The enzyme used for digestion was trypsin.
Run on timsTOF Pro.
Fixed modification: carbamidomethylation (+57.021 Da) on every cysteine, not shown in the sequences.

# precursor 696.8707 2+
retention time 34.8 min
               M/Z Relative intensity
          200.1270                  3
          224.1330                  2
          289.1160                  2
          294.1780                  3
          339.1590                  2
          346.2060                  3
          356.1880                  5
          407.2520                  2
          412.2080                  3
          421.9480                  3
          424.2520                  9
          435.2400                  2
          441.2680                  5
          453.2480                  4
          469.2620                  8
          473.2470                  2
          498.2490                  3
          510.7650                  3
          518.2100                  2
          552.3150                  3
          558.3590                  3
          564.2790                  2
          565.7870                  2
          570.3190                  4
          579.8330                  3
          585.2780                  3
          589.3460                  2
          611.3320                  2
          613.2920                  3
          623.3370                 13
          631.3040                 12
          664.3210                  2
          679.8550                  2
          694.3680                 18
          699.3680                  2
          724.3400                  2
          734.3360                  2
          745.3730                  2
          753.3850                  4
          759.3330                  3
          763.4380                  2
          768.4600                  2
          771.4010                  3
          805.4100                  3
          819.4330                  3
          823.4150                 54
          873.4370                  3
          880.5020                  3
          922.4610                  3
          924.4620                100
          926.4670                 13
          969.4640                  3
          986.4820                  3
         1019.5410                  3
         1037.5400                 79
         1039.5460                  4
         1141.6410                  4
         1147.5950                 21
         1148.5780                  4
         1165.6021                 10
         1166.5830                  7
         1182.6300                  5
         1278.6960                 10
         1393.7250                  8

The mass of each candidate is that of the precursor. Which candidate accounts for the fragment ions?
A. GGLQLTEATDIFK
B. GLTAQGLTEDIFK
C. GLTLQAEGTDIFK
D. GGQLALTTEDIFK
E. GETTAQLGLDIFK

(A)

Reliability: confident
Marked peaks: 294.18 (y2+ +FK); 623.34 (y5+ +TDI); 694.37 (y6+ +A); 823.42 (y7+ +E); 412.21 (y7++); 924.46 (y8+ +T); 1037.54 (y9+ +L); 1165.60 (y10+ +Q); 1278.70 (y11+ +L); 356.19 (b4+); 570.32 (b6+ +LT); 699.37 (b7+ +E); 986.48 (b10+ +ATD); 805.41 (y7-H2O+); 1019.54 (y9-H2O+); 510.77 (y9-NH3++); 1147.60 (y10-H2O+); 1148.58 (y10-NH3+); 339.16 (b4-NH3+); 552.32 (b6-H2O+); 753.39 (b8-NH3+); 969.46 (b10-NH3+)